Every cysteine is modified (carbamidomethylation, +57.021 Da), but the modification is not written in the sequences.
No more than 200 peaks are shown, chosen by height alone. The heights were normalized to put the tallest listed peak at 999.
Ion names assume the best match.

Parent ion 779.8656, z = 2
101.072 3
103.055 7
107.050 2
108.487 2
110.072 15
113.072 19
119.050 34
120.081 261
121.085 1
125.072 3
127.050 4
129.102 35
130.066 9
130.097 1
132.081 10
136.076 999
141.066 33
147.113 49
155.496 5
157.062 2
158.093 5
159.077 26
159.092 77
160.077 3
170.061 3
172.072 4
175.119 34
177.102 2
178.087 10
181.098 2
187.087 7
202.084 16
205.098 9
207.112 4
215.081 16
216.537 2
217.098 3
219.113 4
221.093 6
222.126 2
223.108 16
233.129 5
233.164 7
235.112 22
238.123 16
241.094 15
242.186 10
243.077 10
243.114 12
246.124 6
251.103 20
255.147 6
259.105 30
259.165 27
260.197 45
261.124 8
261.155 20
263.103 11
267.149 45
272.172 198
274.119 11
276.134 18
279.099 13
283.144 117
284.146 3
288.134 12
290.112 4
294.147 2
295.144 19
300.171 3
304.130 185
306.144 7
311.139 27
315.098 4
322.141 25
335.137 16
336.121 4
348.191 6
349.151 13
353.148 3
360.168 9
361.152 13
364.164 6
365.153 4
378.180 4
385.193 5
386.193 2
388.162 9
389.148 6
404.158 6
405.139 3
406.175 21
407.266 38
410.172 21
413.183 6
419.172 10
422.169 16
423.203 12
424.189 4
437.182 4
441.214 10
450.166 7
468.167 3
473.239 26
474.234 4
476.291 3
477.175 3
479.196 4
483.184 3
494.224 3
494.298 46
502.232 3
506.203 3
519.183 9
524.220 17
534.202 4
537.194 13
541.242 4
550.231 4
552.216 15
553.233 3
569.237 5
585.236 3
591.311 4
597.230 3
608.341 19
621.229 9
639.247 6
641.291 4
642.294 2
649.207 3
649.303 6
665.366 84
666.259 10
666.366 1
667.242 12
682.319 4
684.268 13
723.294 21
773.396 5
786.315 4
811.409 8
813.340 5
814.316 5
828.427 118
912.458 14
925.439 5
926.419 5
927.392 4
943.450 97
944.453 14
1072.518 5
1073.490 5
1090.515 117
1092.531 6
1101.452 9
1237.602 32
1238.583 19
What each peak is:
y1 +K: 147.113
y2 +L: 260.197
y3 +F: 407.266
y4 +S: 494.298
y5 +N: 608.341
y6 +G: 665.366
y7 +Y: 828.427
y8 +D: 943.450
y9 +F: 1090.515
y10 +F: 1237.602
b2 +GT: 159.077
b3 +Y: 322.141
y1-H2O: 129.102
y2-H2O: 242.186
y4-H2O: 476.291
y5-NH3: 591.311
y7-NH3: 811.409
y8-H2O: 925.439
y8-NH3: 926.419
y9-H2O: 1072.518
y9-NH3: 1073.490
b2-H2O: 141.066
b3-H2O: 304.130
a3: 294.147
int. GN: 172.072
int. NS: 202.084
int. YG: 221.093
int. GNS-H2O: 241.094
int. DY-CO: 251.103
int. GNS: 259.105
int. FD: 263.103
int. FF-CO: 267.149
int. DY: 279.099
int. YF-CO: 283.144
int. FF: 295.144
int. YF: 311.139
int. YGN: 335.137
int. DYG: 336.121
int. SFL: 348.191
int. NSF: 349.151
int. GNSF: 406.175
int. FFD: 410.172
int. YGNS: 422.169
int. DYGN: 450.166
immonium F: 120.081
immonium Y: 136.076
immonium F isotope: 121.085
int. YF-CO isotope: 284.146
y6 isotope: 666.366
y8 isotope: 944.453
Matches:
1. GTYFFDYGNSFLK, secure
Modifications: none
Chemical formula: C76H99N15O21
Precursor mass error: +1.7 ppm
Explained intensity: 71%
Bond coverage: 11 of 12
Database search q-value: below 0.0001

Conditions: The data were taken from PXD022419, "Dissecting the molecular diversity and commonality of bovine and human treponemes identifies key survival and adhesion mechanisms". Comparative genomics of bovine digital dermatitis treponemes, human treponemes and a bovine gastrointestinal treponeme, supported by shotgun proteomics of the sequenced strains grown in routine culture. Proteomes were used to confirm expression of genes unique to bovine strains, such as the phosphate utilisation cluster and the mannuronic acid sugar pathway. Sample conditions: material: cell pellet. The protease used was trypsin. Mass spectrometer: Q Exactive.